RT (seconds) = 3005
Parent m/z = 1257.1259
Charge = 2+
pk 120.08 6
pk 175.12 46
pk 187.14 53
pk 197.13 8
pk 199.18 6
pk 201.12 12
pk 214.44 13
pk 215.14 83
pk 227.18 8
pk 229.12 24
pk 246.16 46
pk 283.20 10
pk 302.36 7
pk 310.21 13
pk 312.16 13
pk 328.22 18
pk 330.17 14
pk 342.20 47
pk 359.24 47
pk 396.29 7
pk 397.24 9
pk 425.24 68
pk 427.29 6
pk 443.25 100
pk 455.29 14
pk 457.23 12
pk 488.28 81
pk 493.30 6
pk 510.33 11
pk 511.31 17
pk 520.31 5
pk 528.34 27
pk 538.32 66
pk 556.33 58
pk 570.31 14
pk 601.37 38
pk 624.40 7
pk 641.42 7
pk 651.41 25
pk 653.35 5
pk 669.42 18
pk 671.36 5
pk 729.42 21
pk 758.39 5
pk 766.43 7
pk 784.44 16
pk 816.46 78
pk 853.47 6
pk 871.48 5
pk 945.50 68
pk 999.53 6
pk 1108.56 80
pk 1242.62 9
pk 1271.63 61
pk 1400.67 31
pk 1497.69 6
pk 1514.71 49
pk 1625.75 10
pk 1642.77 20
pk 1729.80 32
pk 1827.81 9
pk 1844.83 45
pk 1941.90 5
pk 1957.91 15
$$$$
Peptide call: TLLDLLDSQNEYYESQIELAR
Confidence in the match: 99%
PTMs: none
Elemental formula: C110H173N27O40
Monoisotopic mass: 2512.2333 Da
Precursor error: +1.6 ppm
Bond coverage: 19 of 20
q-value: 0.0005
Neutral mass: 2512.237 Da
Fragment annotation: 175.12 is y1 | 187.14 is a2 | 197.13 is b2-H2O | 199.18 is LL-CO internal | 201.12 is LD-CO internal | 215.14 is b2 | 227.18 is LL internal | 229.12 is LD internal | 246.16 is y2 | 310.21 is b3-H2O | 328.22 is b3 | 342.20 is LLD internal | 359.24 is y3 | 425.24 is b4-H2O | 443.25 is b4 | 455.29 is LLDL internal | 457.23 is DLLD internal | 488.28 is y4 | 528.34 is a5 | 538.32 is b5-H2O | 556.33 is b5 | 601.37 is y5 | 641.42 is a6 | 651.41 is b6-H2O | 669.42 is b6 | 729.42 is y6 | 766.43 is b7-H2O | 784.44 is b7 | 816.46 is y7 | 853.47 is b8-H2O | 871.48 is b8 | 945.50 is y8 | 999.53 is b9 | 1108.56 is y9 | 1242.62 is b11 | 1271.63 is y10 | 1400.67 is y11 | 1497.69 is y12-NH3 | 1514.71 is y12 | 1625.75 is y13-NH3 | 1642.77 is y13 | 1729.80 is y14 | 1827.81 is y15-NH3 | 1844.83 is y15 | 1957.91 is y16

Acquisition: Species sampled: Legionella pneumophila. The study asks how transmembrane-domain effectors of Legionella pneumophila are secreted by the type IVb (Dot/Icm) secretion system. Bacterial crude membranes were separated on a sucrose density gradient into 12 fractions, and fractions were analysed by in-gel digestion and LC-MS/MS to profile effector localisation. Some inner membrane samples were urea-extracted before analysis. Proteolysis was carried out with trypsin. Mass spectrometer Q Exactive, fragmentation HCD.